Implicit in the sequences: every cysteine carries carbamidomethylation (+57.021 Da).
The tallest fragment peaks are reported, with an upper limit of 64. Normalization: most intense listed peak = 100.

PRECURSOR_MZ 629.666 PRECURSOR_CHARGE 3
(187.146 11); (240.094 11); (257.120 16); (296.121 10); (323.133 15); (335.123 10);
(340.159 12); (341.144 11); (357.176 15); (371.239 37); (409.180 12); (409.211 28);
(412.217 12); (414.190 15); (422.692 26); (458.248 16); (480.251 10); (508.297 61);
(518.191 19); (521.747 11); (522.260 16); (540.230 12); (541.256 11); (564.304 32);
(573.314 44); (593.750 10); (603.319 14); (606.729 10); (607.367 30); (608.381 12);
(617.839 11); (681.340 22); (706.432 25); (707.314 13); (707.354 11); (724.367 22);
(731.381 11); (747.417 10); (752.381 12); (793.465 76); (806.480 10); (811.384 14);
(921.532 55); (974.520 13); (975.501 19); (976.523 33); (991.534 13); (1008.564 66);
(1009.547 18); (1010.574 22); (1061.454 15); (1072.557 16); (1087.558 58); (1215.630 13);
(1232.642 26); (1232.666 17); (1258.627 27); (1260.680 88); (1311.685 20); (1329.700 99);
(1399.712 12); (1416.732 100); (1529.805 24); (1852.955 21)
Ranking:
  QQTLSPSHSQSVVHPVR | near certain, 99%
Calculated mass: 1885.9759 Da | Cleavages seen: 13 of 16 | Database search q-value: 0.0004 | Observed mass: 1885.976 Da | Cleavage: one end was not made by the enzyme
Labelled peaks:
m/z 240.094: b2-NH3
m/z 257.120: b2
m/z 340.159: b3-H2O
m/z 341.144: b3-NH3
m/z 371.239: y3
m/z 409.180: int(SPSH)
m/z 508.297: y4
m/z 541.256: b5-NH3
m/z 564.304: y10-H2O++
m/z 573.314: y10++
m/z 607.367: y5
m/z 681.340: b13-H2O++
m/z 706.432: y6
m/z 724.367: b7-H2O
m/z 793.465: y7
m/z 921.532: y8
m/z 991.534: y9-NH3
m/z 1008.564: y9
m/z 1215.630: y11-NH3
m/z 1232.642: y11
m/z 1311.685: y12-H2O
m/z 1329.700: y12
m/z 1399.712: y13-NH3
m/z 1416.732: y13
m/z 1529.805: y14

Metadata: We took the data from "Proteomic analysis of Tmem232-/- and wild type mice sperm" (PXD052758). The sample was prepared from Mus musculus. Experimental condition: material: sperm from caudal epididymis; time: 8 weeks old; multiplexed genotypes: Tmem232 knockout and wild type. The protein sample was treated with trypsin for digestion. MS instrument: timsTOF Pro. These are deconvoluted peaks, so an ion of higher charge, the precursor included, can appear at its 1+ m/z.